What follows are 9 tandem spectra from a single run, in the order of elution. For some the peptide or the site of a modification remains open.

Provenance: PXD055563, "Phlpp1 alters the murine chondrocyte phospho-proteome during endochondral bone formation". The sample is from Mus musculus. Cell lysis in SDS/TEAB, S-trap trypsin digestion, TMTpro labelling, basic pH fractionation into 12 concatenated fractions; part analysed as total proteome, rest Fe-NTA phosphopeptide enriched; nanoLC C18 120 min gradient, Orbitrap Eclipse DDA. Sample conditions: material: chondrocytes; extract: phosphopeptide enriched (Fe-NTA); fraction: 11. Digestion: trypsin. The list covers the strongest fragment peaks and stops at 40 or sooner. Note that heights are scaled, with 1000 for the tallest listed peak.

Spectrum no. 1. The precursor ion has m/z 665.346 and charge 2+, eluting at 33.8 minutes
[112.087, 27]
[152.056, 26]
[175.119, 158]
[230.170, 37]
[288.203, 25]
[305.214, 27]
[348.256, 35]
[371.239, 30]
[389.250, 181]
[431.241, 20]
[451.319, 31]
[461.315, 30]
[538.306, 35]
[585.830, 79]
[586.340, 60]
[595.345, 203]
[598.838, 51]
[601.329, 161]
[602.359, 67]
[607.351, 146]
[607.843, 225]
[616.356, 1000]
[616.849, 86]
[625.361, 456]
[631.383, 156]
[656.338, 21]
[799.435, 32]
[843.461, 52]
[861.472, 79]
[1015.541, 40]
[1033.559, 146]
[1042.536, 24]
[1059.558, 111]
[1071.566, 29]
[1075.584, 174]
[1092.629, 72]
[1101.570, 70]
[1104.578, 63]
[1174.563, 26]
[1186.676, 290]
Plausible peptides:
1. (+304.21)-RTS(+79.97)PDTLR [0.90]
2. (+304.21)-RT(+79.97)SPDTLR [0.05]
PTMs: a TMTpro tag on the N-terminus and phosphorylation on S3; From protein: Serine/arginine-rich splicing factor 2 (Srsf2, Q62093); Location: 24-31; Taxon: Mus musculus; Order taken from the database: T2-S3, P4-D5
Peak annotations for the leading candidate: 112.087 [imm R-NH3], 175.119 [y1], 288.203 [y2], 305.214 [cleaved tag], 371.239 [y3-H2O], 389.250 [y3], 461.315 [b1], 601.329 [y5], 616.356 [parent-H3PO4 2+], 631.383 [b3-H3PO4], 656.338 [parent-H2O 2+], 843.461 [b5-H3PO4]

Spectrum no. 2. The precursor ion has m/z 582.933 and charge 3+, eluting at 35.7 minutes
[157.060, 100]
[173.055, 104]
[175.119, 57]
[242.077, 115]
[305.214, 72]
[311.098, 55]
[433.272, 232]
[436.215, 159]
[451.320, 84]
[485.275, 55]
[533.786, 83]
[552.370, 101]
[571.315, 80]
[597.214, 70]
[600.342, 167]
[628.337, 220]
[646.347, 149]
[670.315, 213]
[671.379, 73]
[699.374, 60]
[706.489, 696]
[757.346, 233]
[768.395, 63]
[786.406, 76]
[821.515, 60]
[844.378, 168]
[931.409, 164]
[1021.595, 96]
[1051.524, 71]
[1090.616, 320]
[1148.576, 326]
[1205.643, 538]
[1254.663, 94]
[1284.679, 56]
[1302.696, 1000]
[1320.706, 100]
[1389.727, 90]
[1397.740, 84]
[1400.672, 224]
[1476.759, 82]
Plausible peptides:
1. (+304.21)-QS(+79.97)SGASSSSFSSSR with an M+1 precursor [0.50]
2. (+304.21)-QSS(+79.97)GASSSSFSSSR with an M+1 precursor [0.40]
From protein: ATP-dependent RNA helicase DDX3X (Ddx3x, Q62167); Location: 604-617; Taxon: Mus musculus
Peak annotations for the leading candidate: 175.119 [y1], 305.214 [cleaved tag], 433.272 [b1], 436.215 [y4], 646.347 [b4-H3PO4], 670.315 [y6], 757.346 [y7], 844.378 [y8], 931.409 [y9]

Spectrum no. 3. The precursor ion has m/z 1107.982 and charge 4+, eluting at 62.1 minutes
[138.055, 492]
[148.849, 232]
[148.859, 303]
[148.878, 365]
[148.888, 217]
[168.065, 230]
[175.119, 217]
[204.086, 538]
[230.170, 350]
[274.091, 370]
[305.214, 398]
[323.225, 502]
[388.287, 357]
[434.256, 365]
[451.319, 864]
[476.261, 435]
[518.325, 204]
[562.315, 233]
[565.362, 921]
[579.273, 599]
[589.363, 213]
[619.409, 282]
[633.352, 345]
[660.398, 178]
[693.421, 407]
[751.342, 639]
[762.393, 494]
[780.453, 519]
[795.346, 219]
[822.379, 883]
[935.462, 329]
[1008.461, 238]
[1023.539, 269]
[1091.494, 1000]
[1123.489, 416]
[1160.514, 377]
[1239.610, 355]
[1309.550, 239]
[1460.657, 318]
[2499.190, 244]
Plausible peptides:
1. (+304.21)-EQAEMDDADNS(+79.97)EK(+304.21)S(+79.97)VNEENGEVSEDQSQNK(+304.21) with an M+1 precursor [0.85]
2. another sequence or form [0.15]
PTMs: a TMTpro tag on the N-terminus, phosphorylation on S11, a TMTpro tag on K13, phosphorylation on S14 and a TMTpro tag on K30; Order taken from the database: M5-D6, A8-D9, N10-V22, S23-E24, D25-Q26
Peak annotations: 305.214 [cleaved tag], 434.256 [b1], 451.319 [y1], 562.315 [b2], 565.362 [y2], 633.352 [b3], 693.421 [y3], 762.393 [b4], 780.453 [y4], 1008.461 [b6], 1023.539 [y6], 1123.489 [b7], 1160.514 [b15-H3PO4 2+], 1239.610 [y8], 1309.550 [b9]

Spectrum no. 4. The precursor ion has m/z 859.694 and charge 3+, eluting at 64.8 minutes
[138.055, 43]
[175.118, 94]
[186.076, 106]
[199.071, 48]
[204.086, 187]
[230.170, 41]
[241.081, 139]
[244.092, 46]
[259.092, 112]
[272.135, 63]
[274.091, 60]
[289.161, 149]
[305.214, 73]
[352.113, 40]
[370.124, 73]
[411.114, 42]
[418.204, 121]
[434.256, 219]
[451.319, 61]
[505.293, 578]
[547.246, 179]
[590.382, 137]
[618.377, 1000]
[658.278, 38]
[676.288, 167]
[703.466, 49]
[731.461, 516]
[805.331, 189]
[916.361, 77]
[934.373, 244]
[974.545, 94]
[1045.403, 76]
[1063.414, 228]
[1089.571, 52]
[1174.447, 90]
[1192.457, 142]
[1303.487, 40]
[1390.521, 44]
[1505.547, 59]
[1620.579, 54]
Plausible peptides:
1. (+304.21)-EALIQDDS(+79.97)EEEEEEEENR [0.99]
PTMs: a TMTpro tag on the N-terminus and phosphorylation on S8; From protein: ATP-binding cassette sub-family F member 1 (Abcf1, Q6P542); Location: 131-148; Taxon: Mus musculus; Order taken from the database: Q5-D6, S8-E9
Peak annotations: 175.118 [y1], 241.081 [int. EE-H2O], 244.092 [int. QD], 259.092 [int. EE], 272.135 [y2-NH3], 289.161 [y2], 305.214 [cleaved tag], 418.204 [y3], 434.256 [b1], 505.293 [b2], 547.246 [y4], 590.382 [a3], 618.377 [b3], 658.278 [y5-H2O], 676.288 [y5], 703.466 [a4], 731.461 [b4], 805.331 [y6], 916.361 [y7-H2O], 934.373 [y7], 974.545 [b6], 1045.403 [y8-H2O], 1063.414 [y8], 1089.571 [b7], 1174.447 [y9-H2O], 1192.457 [y9], 1303.487 [y10-H2O], 1390.521 [y11-H3PO4], 1505.547 [y12-H3PO4], 1620.579 [y13-H3PO4]

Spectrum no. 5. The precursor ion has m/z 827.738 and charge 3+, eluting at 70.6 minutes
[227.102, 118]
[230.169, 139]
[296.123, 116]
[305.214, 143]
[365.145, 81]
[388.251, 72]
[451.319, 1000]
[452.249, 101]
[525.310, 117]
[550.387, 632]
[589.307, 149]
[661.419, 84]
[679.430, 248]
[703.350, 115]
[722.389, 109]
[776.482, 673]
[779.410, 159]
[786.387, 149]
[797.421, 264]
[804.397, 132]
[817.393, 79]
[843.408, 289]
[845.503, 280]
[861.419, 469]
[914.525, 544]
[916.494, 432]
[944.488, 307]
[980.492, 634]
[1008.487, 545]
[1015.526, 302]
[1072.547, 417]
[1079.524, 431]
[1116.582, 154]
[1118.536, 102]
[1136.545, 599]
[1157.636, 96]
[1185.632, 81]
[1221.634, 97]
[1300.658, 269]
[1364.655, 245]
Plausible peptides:
1. (+304.21)-M(+15.99)HGGTGFAGIDSSS(+79.97)PEVK(+304.21) [0.80]
2. (+304.21)-M(+15.99)HGGTGFAGIDS(+79.97)SSPEVK(+304.21) [0.10]
3. (+304.21)-M(+15.99)HGGTGFAGIDSS(+79.97)SPEVK(+304.21) [0.05]
From protein: Poly(rC)-binding protein 1 (Pcbp1, P60335); Location: 251-268; Taxon: Mus musculus
Peak annotations for the leading candidate: 227.102 [int. PE], 305.214 [cleaved tag], 451.319 [y1], 452.249 [b1], 525.310 [b2-CH4SO], 550.387 [y2], 589.307 [b2], 661.419 [y3-H2O], 679.430 [y3], 703.350 [b4], 776.482 [y4], 786.387 [b5-H2O], 797.421 [b6-CH4SO], 804.397 [b5], 843.408 [b6-H2O], 845.503 [y5-H3PO4], 861.419 [b6], 944.488 [b7-CH4SO], 980.492 [a7], 1008.487 [b7], 1015.526 [b8-CH4SO], 1072.547 [b9-CH4SO], 1079.524 [b8], 1118.536 [b9-H2O], 1136.545 [b9], 1185.632 [b10-CH4SO], 1300.658 [b11-CH4SO], 1364.655 [b11]

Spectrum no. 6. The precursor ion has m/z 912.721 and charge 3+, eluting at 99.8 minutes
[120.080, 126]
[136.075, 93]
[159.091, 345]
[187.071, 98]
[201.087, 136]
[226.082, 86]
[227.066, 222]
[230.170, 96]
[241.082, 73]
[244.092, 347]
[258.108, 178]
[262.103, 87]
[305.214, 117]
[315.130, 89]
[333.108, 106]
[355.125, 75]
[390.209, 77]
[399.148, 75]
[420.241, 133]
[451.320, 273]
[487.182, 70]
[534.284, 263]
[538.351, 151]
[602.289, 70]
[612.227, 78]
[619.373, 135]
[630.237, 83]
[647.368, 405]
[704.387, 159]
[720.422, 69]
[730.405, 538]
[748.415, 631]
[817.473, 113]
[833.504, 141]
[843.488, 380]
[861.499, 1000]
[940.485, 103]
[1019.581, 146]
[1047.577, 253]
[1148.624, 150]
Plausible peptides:
1. (+304.21)-DNLTLWTS(+79.97)ENQGDEGDAGEGEN with an M+1 precursor [0.85]
2. another sequence or form [0.15]
PTMs: a TMTpro tag on the N-terminus and phosphorylation on S8; From protein: 14-3-3 protein beta/alpha (Ywhab, Q9CQV8); Location: 225-246; Taxon: Mus musculus; Order taken from the database: S8-G20, E21-N22
Peak annotations: 159.091 [imm W], 187.071 [int. EG], 244.092 [y2-H2O], 258.108 [int. AGE], 262.103 [y2], 305.214 [cleaved tag], 315.130 [int. AGEG], 420.241 [b1], 487.182 [y5-H2O], 534.284 [b2], 619.373 [a3], 647.368 [b3], 720.422 [a4], 730.405 [b4-H2O], 748.415 [b4], 833.504 [a5], 843.488 [b5-H2O], 861.499 [b5], 1019.581 [a6], 1047.577 [b6], 1148.624 [b7]

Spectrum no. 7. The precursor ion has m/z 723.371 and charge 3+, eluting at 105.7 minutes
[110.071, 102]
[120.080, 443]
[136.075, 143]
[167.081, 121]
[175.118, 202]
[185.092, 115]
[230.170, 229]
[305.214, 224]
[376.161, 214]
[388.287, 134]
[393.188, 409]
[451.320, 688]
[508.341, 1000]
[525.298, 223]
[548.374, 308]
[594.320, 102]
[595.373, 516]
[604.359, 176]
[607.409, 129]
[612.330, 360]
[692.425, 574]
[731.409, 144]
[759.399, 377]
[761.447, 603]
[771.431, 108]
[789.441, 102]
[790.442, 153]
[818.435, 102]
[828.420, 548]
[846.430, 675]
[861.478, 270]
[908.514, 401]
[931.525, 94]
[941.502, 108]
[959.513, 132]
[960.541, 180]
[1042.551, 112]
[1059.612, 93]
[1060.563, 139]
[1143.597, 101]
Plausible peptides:
1. (+304.21)-GYSFSLTTFS(+79.97)PSGK(+304.21) with an M+1 precursor [0.99]
PTMs: a TMTpro tag on the N-terminus, phosphorylation on S10 and a TMTpro tag on K14; From protein: Proteasome subunit alpha type-2 (Psma2, P49722); Location: 5-18; Taxon: Mus musculus; Order taken from the database: G1-Y2, T8-S10
Peak annotations: 120.080 [imm F], 136.075 [imm Y], 167.081 [int. PS-H2O], 185.092 [int. PS], 305.214 [cleaved tag], 451.320 [y1], 508.341 [y2], 525.298 [b2], 594.320 [b3-H2O], 595.373 [y3], 612.330 [b3], 692.425 [y4], 731.409 [a4], 759.399 [b4], 761.447 [y5-H3PO4], 818.435 [a5], 828.420 [b5-H2O], 846.430 [b5], 908.514 [y6-H3PO4], 931.525 [a6], 941.502 [b6-H2O], 959.513 [b6], 1042.551 [b7-H2O], 1060.563 [b7], 1143.597 [b8-H2O]

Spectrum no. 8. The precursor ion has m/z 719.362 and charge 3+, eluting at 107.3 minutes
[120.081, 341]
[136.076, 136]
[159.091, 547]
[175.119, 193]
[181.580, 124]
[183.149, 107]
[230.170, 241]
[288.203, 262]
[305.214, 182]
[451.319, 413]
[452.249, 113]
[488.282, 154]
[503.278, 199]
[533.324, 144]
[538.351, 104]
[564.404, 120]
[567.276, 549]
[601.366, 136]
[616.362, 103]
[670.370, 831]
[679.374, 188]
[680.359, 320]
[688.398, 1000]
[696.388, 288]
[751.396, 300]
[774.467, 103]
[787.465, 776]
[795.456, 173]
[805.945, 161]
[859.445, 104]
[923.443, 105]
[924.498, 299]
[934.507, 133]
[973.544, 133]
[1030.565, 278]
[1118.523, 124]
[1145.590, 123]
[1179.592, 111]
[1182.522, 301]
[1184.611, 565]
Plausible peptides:
1. (+304.21)-M(+15.99)DLAGDSDGWVSLAELR with an M+1 precursor [0.99]
PTMs: a TMTpro tag on the N-terminus and oxidation on M1; From protein: Reticulocalbin-3 (Rcn3, Q8BH97); Location: 87-103; Taxon: Mus musculus; Order taken from the database: G5-D6, A14-E15
Peak annotations: 159.091 [imm W], 175.119 [y1], 288.203 [y2], 305.214 [cleaved tag], 452.249 [b1], 488.282 [y4], 503.278 [b2-CH4SO], 567.276 [b2], 601.366 [y5], 616.362 [b3-CH4SO], 680.359 [b3], 688.398 [y6], 751.396 [b4], 787.465 [y7], 859.445 [b6-CH4SO], 923.443 [b6], 973.544 [y8], 1030.565 [y9], 1118.523 [b9-CH4SO], 1145.590 [y10], 1182.522 [b9]

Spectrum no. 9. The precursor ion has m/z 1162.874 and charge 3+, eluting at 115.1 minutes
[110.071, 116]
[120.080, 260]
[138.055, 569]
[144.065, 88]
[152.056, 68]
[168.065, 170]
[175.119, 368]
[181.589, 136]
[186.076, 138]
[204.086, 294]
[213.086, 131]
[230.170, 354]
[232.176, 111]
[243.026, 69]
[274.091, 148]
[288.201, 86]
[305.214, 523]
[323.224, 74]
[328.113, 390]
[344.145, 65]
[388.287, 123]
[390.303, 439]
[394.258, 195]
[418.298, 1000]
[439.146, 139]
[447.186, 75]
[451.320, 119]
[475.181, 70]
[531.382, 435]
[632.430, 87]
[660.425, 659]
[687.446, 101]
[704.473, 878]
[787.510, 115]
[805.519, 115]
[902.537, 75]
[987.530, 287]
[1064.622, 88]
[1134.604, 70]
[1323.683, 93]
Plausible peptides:
1. (+304.21)-IIEPDDFLDDLDDEDYEEDT(+79.97)PK(+304.21)R with an M+1 precursor [0.90]
PTMs: a TMTpro tag on the N-terminus, phosphorylation on T20 and a TMTpro tag on K22; From protein: Zinc finger protein ubi-d4 (Dpf2, Q61103); Location: 157-179; Taxon: Mus musculus; Order taken from the database: P4-D6, L8-T20, P21-K22
Peak annotations: 120.080 [imm F], 175.119 [y1], 213.086 [int. PD], 305.214 [cleaved tag], 328.113 [int. PDD], 344.145 [int. LDD], 390.303 [a1], 394.258 [y4-H3PO4 2+], 418.298 [b1], 475.181 [int. PDDF], 531.382 [b2], 632.430 [a3], 660.425 [b3], 687.446 [y3-NH3], 704.473 [y3], 787.510 [y4-H3PO4], 902.537 [y5-H3PO4], 987.530 [b6], 1134.604 [b7], 1323.683 [y8-H3PO4]